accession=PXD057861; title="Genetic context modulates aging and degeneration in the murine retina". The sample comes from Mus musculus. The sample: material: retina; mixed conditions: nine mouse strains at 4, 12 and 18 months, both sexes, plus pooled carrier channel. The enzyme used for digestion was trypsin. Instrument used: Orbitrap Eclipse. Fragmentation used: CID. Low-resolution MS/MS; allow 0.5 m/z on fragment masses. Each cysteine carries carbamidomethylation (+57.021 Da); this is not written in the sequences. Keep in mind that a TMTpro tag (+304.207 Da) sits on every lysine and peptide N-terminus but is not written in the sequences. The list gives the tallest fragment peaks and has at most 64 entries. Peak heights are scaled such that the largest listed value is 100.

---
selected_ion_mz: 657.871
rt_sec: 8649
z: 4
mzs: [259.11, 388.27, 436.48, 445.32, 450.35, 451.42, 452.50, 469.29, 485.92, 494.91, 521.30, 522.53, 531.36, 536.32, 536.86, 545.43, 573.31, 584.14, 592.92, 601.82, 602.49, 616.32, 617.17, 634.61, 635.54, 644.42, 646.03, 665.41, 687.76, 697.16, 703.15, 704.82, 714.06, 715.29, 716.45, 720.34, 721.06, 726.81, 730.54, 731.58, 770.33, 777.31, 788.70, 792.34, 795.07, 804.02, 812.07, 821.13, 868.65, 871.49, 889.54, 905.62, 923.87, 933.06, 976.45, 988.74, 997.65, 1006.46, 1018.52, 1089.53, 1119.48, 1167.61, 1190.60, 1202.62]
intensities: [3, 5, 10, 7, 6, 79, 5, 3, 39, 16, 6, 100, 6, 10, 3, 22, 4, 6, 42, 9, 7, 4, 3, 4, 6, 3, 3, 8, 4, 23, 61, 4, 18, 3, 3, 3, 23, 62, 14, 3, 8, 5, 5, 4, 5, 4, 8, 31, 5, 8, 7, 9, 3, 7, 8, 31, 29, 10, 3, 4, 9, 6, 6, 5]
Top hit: LIAEGTVTLQEFEEEIAK, probability 99%
Modified residues: only the fixed ones
Elemental formula: C106[13C]14H196N22[15N]4O38
Calculated mass: 2627.4555 Da
Cleavages seen: 14 of 17
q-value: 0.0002
From protein: 2-oxoglutarate dehydrogenase-like, mitochondrial (Ogdhl, E9Q7L0)
Species: Mus musculus
Residues the ladder does not order: L1-I2, E4-G5, Q10-E11
Annotated peaks: [(451.42, "y1+"), (452.50, "y1+ isotope"), (494.91, "b7++"), (522.53, "y2+"), (531.36, "b2+"), (545.43, "b8++"), (592.92, "b9-H2O++"), (601.82, "b9++"), (602.49, "b3+"), (635.54, "y3+"), (714.06, "y9++"), (730.54, "b11++"), (788.70, "b5+"), (804.02, "b12++"), (812.07, "y11-H2O++"), (821.13, "y11++"), (868.65, "b13++"), (889.54, "b6+"), (933.06, "b14++"), (988.74, "b7+"), (997.65, "b15++")]